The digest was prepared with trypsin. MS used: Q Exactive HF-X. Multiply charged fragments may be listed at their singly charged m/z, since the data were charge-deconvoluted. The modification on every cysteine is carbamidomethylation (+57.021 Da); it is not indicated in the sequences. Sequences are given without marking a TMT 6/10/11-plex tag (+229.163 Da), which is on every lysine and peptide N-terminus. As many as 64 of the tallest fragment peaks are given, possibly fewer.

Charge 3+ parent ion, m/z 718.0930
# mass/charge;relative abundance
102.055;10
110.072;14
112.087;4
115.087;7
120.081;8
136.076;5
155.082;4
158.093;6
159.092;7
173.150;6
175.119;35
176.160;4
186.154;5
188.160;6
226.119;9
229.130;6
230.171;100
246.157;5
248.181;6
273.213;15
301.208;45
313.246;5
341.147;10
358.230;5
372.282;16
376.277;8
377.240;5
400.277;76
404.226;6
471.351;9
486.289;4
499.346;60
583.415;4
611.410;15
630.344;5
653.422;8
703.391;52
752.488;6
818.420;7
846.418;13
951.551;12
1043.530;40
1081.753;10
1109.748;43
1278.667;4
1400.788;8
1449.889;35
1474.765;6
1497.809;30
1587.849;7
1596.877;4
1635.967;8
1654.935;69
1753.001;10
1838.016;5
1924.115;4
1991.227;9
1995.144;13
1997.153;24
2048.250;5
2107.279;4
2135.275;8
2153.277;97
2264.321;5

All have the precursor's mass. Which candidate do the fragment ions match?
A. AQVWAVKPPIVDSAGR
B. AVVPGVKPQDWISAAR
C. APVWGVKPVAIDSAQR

Option B. Number of matched b and y ions: 2 for A, 16 for B and 2 for C.

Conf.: 99%
Fragment ions: 112.087 imm(R-NH3) | 155.082 int PG | 158.093 y1-NH3 | 159.092 imm(W) | 175.119 y1 | 226.119 int PQ | 229.130 y2-NH3 | 230.171 intact tag | 246.157 y2 | 273.213 a1 | 301.208 b1 | 341.147 int PQD | 372.282 a2 | 400.277 b2 | 404.226 y4 | 471.351 a3 | 499.346 b3 | 611.410 int PGVK | 653.422 b5 | 703.391 y6 | 752.488 b6 | 818.420 y7 | 1043.530 y9 | 1081.753 a7 | 1109.748 b7 | 1400.788 y10 | 1449.889 b10 | 1635.967 b11 | 1753.001 y14